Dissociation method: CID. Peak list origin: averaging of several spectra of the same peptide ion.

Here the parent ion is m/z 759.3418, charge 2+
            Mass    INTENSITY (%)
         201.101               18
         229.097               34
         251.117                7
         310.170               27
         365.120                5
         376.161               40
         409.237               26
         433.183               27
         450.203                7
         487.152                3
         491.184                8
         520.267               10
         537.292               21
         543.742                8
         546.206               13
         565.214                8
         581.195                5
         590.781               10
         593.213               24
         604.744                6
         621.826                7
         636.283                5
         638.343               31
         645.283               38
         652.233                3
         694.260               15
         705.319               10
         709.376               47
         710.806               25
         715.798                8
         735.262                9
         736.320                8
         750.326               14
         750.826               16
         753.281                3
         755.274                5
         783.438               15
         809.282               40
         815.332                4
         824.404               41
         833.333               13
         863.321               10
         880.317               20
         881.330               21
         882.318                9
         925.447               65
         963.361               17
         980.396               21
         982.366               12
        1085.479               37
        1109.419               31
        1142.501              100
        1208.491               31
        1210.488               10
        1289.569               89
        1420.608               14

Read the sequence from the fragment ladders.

Precursor m/z 759.3418, charge 2+, neutral mass 1516.669 Da.

y ions, from the C-terminus, starting at water plus a proton (19.018):
y2 310.170: +291.152 = a gap, perhaps K + Y
y3 409.237: +99.067 = V
y4 537.292: +128.055 = Q
y5 638.343: +101.051 = T
y6 709.376: +71.033 = A
y7 824.404: +115.028 = D
y8 925.447: +101.043 = T
y 1085.479: +160.032 = a gap, perhaps C + G
y 1142.501: +57.022 = G
y 1289.569: +147.068 = F
y 1420.608: +131.039 = M
The last y ion falls 97.07 short of MH+, which corresponds to P

The b-ion series, read from the N-terminus, with a start of 1.007 (one proton):
b2 229.097: +228.090 = a gap, perhaps M + P, or N + N
b3 376.161: +147.064 = F
b4 433.183: +57.022 = G
b 593.213: +160.030 = a gap, perhaps C + G
b 694.260: +101.047 = T
b 809.282: +115.022 = D
b 880.317: +71.035 = A
b 1109.419: +229.102 = a gap, perhaps Q + T
b 1208.491: +99.072 = V
How far from the last b ion to MH+ minus water? 291.17 = a gap, perhaps K + Y

These singly charged ions give only part of the sequence: PMFG<160.030>TDATQV<291.152>.

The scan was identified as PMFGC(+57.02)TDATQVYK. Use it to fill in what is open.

160.030: C(+57.02), 160.031 by calculation
291.152: YK, 291.158 by calculation
Calculated mass 1516.669 Da; observed 1516.669 Da.

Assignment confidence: 0.99
Ion assignments: 1142.501: y10, 1289.569: y11, 925.447: y8, 709.376: y6, 824.404: y7, 809.282: b7, 376.161: b3, 645.283: y11^2, 1085.479: y9, 229.097: b2, 638.343: y5, 1208.491: b11, 1109.419: b10, 433.183: b4, 310.170: y2, 409.237: y3, 710.806: y12^2, 593.213: b5, 537.292: y4, 881.330: b8 iso1, 880.317: b8, 201.101: a2, 963.361: b9-18, 750.826: p-17^2, 694.260: b6, 1420.608: y12, 750.326: p-18^2, 520.267: y4-17, 565.214: a5, 365.120: FGC(+57.02) internal, 636.283: y11-18^2